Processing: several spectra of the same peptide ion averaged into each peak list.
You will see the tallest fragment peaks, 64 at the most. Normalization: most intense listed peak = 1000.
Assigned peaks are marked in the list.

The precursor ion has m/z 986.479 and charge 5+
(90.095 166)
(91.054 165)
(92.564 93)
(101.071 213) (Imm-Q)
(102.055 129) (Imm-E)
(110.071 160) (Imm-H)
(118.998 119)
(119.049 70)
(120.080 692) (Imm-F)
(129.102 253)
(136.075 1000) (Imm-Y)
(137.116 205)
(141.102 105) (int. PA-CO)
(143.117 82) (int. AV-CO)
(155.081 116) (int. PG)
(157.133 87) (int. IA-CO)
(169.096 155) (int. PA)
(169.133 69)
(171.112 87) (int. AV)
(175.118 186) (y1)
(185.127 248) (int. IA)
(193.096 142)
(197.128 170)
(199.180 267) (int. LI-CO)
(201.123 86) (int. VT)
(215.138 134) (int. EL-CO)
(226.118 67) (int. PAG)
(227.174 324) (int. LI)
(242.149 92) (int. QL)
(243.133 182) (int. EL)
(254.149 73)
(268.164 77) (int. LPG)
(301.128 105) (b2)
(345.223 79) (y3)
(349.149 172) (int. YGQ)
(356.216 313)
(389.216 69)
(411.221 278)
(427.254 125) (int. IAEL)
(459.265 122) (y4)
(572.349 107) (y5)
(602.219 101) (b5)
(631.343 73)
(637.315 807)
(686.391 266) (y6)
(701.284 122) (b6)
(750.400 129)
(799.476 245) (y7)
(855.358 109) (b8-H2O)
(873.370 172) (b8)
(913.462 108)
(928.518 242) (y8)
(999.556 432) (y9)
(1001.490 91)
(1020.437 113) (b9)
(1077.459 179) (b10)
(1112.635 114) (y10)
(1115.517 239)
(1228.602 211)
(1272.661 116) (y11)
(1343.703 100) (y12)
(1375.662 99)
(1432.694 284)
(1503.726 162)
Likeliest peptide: YHDADVTAFGYEYGQLPGCPAGFKADDKLIAAAEAC[+57.0215]IAELNLNAVR, 90%
Elemental formula: C219H331N57O69S2
Calculated mass: 4927.3586 Da
Intensity explained: 63%
Order taken from the database: Y1-H2, D3-D5, T7-A8, Y11-E34, A44-V45

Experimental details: Source organism: Escherichia coli. Fragmentation was done with HCD.